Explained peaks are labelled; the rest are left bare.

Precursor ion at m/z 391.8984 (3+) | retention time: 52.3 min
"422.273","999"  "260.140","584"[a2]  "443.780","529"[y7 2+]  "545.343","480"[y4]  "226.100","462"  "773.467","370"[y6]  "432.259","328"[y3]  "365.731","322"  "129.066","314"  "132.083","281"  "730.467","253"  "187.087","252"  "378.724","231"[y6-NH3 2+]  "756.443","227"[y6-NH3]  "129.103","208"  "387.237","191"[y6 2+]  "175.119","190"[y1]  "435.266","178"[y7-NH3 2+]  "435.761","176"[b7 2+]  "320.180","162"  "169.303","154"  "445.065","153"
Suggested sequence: TWLGK[Carbamyl]LKER 85%
Modifications: carbamylation on K5
Monoisotopic mass: 1172.6666 Da
Precursor error: +5.8 ppm
Explained intensity: 49%
Backbone bonds with an ion: 6 of 8
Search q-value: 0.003
Protein: Serpin H1 (SERPINH1, A0ABM5FVX0)
Location: 291-299
Species: Pogona vitticeps
Neutral mass: 1172.673 Da
Stretches of unproven order: T1-W2, G4-K5

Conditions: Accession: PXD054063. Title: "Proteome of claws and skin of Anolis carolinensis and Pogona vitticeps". The study's record names Anolis carolinensis and Pogona vitticeps. The study tests whether genes linked to claws (hair keratin homologs and epidermal differentiation complex genes EDYM1 and EDCCs) are expressed as proteins in lizard claws. Claws or claw-bearing toes and skin of the green anole and bearded dragon were compared by shotgun proteomics. Tissue lysed in urea/thiourea/CHAPSO/DTT at 70 °C, homogenized, reduced, alkylated, SP3 bead cleanup, trypsin/LysC digestion, SPE; nano-LC Ultimate 3000 with Orbitrap Exploris 480 and FAIMS. Conditions of this sample: material: back skin. The protein sample was treated with trypsin for digestion. Acquired on Orbitrap Exploris 480 with HCD.